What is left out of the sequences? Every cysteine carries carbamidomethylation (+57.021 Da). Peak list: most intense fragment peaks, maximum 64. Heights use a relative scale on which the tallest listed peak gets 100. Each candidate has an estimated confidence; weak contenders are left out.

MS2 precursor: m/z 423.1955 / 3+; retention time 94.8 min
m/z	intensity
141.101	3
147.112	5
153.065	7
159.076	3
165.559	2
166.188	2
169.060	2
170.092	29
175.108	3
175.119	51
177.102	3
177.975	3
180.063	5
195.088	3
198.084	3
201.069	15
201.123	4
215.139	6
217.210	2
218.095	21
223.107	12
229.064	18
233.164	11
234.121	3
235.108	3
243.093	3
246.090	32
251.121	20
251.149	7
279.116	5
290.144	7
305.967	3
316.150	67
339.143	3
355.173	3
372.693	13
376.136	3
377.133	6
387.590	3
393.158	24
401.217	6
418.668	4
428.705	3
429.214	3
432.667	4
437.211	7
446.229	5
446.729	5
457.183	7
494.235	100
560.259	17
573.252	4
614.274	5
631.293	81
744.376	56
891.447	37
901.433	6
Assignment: MNMFLHGFDR
ID confidence: very high, 99%
Formula: C56H82N16O14S2 | Monoisotopic mass: 1266.5638 Da | Intensity explained: 77% | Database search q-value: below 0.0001 | Source protein: site-specific DNA-methyltransferase (adenine-specific) (hsdM, Q6MH61) | Residues: 249-258 | Precursor neutral mass: 1266.565 Da
Peak assignments: 175.12 -> y1, 290.14 -> y2, 437.21 -> y3, 494.24 -> y4, 631.29 -> y5, 316.15 -> y5^2, 744.38 -> y6, 372.69 -> y6^2, 891.45 -> y7, 446.23 -> y7^2, 246.09 -> b2, 377.13 -> b3, 614.27 -> y5-17, 560.26 -> y9-17^2, 229.06 -> b2-17, 218.10 -> a2, 195.09 -> int. HG, 251.12 -> int. MF-28, 251.15 -> int. LH, 279.12 -> int. MF, 393.16 -> int. NMF, 457.18 -> int. HGFD, 446.73 -> y7^2 M+1

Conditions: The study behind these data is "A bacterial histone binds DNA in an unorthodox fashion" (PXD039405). Sample conditions: organism: Bdellovibrio bacteriovorus; material: cells; extract: whole cell extract; method: Q Exactive, HCD, 120 min gradient. The protein sample was treated with trypsin for digestion. Fragmentation: HCD.